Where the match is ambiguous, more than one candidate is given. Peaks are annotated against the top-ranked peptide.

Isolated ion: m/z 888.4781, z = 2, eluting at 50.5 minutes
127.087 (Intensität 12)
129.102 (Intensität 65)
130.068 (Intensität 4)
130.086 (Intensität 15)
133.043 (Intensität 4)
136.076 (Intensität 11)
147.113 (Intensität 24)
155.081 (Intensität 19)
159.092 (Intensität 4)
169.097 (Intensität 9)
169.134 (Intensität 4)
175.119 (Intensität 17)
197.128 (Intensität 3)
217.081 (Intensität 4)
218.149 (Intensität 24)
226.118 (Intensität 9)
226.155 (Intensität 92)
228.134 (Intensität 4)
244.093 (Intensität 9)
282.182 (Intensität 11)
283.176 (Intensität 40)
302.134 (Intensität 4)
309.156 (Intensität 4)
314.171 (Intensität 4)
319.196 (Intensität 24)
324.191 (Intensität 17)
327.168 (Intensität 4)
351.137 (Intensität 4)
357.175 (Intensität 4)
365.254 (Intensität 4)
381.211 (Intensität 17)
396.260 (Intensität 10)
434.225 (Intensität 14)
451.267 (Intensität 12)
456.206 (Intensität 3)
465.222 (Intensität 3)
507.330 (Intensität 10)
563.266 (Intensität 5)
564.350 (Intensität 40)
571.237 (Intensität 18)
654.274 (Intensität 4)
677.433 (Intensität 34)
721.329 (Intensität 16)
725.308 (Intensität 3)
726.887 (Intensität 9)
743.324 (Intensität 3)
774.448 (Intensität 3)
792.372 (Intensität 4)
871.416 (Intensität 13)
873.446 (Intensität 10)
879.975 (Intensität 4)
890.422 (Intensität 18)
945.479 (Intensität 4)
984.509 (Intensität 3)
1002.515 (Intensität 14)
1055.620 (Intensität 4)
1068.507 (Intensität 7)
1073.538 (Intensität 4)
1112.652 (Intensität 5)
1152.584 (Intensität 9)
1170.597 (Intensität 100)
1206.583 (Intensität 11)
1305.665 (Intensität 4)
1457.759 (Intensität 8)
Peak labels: 1170.60 is y12, 129.10 is y1-18, 283.18 is int(GPK), 147.11 is y1, 218.15 is y2, 319.20 is y3, 571.24 is int(PAGTED), 381.21 is b4, 324.19 is b3, 721.33 is y7, 130.09 is y1-17, 1002.52 is y10, 434.23 is y4, 871.42 is y9-18, 282.18 is int(PAL), 507.33 is int(PKPAL), 396.26 is int(LGPK), 726.89 is y15^2, 226.12 is int(PAG), 1152.58 is y12-18, 1457.76 is b15, 563.27 is y5, 1112.65 is b12, 1055.62 is b11, 792.37 is y8, 1073.54 is y11, 327.17 is int(PAGT), 456.21 is int(PAGTE), 774.45 is b8
Peptide call: [Gln->pyro-Glu]-QVLGPKPALPAGTEDTAK
Assignment confidence: 98%
Elemental formula: C79H130N20O26; Calculated mass: 1774.9465 Da; Error: -2.7 ppm; Explained intensity: 57%; Backbone bonds with an ion: 13 of 17; Organism: Homo sapiens; Precursor neutral mass: 1774.942 Da; Order not shown by the fragments: Q1-L3, P5-K6, L9-P10

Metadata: The specimen is from Homo sapiens. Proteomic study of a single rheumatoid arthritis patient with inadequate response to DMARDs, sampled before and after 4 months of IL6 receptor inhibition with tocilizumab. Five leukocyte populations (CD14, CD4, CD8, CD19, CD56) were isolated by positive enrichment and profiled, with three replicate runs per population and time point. The sample: clinical group: rheumatoid arthritis; material: CD14+ monocytes; treatment: tocilizumab; time: 4 months; method: LC-MS/MS Q Exactive. Tandem mass spectra were obtained by HCD.